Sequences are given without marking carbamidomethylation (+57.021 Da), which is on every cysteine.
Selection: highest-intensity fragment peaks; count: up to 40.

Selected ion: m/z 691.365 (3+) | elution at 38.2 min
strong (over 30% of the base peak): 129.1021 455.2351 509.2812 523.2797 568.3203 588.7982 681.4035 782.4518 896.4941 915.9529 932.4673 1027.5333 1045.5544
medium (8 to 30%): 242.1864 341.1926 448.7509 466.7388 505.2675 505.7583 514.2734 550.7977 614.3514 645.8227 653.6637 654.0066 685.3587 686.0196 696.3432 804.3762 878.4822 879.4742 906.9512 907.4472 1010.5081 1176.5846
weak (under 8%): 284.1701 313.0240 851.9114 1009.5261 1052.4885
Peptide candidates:
#1 IKKEDSSSGLMNTLLNGHK (firm)
Modified residues: none | Formula: C87H150N26O30S | Theoretical neutral mass: 2071.0732 Da | Matched intensity: 89% | Protein: SWI/SNF-related matrix-associated actin-dependent regulator of chromatin subfamily E member 1-related (HMG20B, Q9P0W2) | Position in protein: 155-173 | Observed mass: 2071.073 Da | Order not shown by the fragments: I1-K2, E4-D5, S6-G9, H18-K19
Annotated peaks: 129.1021 = y1-H2O | 896.4941 = y8 | 915.9529 = y17++ | 568.3203 = y5 | 782.4518 = y7 | 681.4035 = y6 | 1027.5333 = y9 | 1045.5544 = b10 | 455.2351 = y4 | 523.2797 = b10++ | 932.4673 = b9 | 588.7982 = b11++ | 1010.5081 = y9-NH3 | 907.4472 = y17-NH3++ | 242.1864 = b2 | 879.4742 = y8-NH3 | 514.2734 = y9++ | 906.9512 = y17-H2O++ | 505.7583 = y9-NH3++ | 685.3587 = parent-H2O+++ | 645.8227 = b12++ | 696.3432 = b13++ | 1176.5846 = b11 | 878.4822 = y8-H2O | 448.7509 = y8++ | 614.3514 = b5 | 505.2675 = y9-H2O++ | 341.1926 = y3 | 466.7388 = b9++ | 1009.5261 = y9-H2O | 851.9114 = y16++ | 284.1701 = y2

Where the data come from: The sample analysed here came from Homo sapiens. Proteins were digested with trypsin. Fragmentation = HCD.